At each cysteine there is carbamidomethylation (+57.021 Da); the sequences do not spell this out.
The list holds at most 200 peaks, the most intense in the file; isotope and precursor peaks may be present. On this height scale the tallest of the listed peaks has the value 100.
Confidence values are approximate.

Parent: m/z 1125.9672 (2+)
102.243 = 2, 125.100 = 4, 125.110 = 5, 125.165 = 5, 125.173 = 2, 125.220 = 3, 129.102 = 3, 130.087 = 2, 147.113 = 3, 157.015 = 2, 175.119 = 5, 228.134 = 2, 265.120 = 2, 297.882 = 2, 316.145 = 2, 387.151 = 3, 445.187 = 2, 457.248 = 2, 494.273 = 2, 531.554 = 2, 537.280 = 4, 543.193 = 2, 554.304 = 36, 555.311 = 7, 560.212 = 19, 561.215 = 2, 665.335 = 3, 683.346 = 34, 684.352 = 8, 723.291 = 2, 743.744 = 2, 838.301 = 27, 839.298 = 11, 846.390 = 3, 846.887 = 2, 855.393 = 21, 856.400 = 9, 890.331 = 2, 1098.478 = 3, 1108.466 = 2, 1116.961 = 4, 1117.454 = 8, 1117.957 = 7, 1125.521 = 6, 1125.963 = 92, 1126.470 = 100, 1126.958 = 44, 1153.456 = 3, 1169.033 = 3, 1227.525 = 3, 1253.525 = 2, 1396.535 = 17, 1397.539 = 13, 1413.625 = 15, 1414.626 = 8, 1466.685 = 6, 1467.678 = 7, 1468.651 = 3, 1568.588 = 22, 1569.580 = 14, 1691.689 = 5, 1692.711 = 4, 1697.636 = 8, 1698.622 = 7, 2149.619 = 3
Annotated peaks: 175.119 is y_1 +R; 457.248 is y_4 +GPQ; 554.304 is y_5 +P; 683.346 is y_6 +E; 855.393 is y_8 +GD; 1098.478 is y_10 +QD; 1227.525 is y_11 +E; 1413.625 is y_13 +SV; 1691.689 is y_15 +YD; 316.145 is b_2 +(+27.99)-MR; 445.187 is b_3 +E; 560.212 is b_4 +D; 838.301 is b_6 +YD; 1153.456 is b_9 +SVE; 1396.535 is b_11 +QD; 1568.588 is b_13 +GD; 1697.636 is b_14 +E; 537.280 is y_5-NH3; 665.335 is y_6-H2O; 543.193 is b_4-NH3; 1116.961 is p-H2O 2+; 1117.454 is p-NH3 2+; 1125.963 is p 2+; 555.311 is y_5 iso1; 561.215 is b_4 iso1; 684.352 is y_6 iso1; 839.298 is b_6 iso1; 856.400 is y_8 iso1; 1117.957 is p-NH3 2+ iso1; 1126.470 is p 2+ iso1; 1397.539 is b_11 iso1; 1414.626 is y_13 iso1; 1569.580 is b_13 iso1
Proposed peptide: (+27.99)-MREDYDSVEQDGDEPGPQR (90%)
PTMs: formylation on the N-terminus | Formula: C90H135N27O39S | Monoisotopic mass: 2249.9131 Da | Mass error: +3.0 ppm | Matched intensity: 78% | Cleavages seen: 11 of 18 | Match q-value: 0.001 | Neutral mass: 2249.920 Da

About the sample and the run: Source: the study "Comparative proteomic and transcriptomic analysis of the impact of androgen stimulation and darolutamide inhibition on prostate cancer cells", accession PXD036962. The sample is from Homo sapiens. Experimental condition: strain: VCaP; material: prostate cancer cell line. The sample was digested using trypsin. Acquired on Q Exactive Plus with HCD.